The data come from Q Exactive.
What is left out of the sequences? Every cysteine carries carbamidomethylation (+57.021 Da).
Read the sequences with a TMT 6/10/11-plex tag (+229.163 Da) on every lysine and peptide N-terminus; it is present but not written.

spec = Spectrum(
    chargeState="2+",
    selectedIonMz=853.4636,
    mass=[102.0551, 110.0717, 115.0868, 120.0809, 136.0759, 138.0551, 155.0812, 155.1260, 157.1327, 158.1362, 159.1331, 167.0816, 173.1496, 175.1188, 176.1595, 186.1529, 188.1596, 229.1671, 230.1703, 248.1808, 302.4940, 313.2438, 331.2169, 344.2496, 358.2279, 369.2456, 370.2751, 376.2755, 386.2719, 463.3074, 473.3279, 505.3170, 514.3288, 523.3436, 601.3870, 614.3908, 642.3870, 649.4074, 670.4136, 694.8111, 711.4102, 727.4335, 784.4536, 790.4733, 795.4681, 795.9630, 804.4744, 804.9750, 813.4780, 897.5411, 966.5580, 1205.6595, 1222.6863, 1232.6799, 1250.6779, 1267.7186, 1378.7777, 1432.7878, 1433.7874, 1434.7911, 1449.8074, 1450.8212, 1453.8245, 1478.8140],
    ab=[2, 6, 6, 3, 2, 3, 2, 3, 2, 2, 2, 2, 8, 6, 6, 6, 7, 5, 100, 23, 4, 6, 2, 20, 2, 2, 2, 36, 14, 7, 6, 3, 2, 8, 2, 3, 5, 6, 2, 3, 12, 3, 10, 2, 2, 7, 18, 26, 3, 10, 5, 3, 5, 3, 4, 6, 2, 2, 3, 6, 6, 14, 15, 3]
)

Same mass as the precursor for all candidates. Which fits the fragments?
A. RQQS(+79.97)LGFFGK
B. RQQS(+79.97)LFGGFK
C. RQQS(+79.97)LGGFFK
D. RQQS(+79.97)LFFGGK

RQQS(+79.97)LGGFFK, labeled C. The b and y ions that match come to 7 for A, 7 for B, 9 for C and 6 for D.

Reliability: high
Fragment ions: tag ion = 230.17; y1 = 376.28; prec-H3PO4++ iso1 = 804.98; prec-H3PO4++ = 804.47; b1 = 386.27; b4-H3PO4 = 711.41; y5 = 784.45; y6 = 897.54; y2 = 523.34; b3 = 642.39; y7-H3PO4 = 966.56; y9-H3PO4 = 1222.69; imm F = 120.08; y4 = 727.43; a3 = 614.39; b9-H3PO4 = 1232.68; y3 = 670.41; b2 = 514.33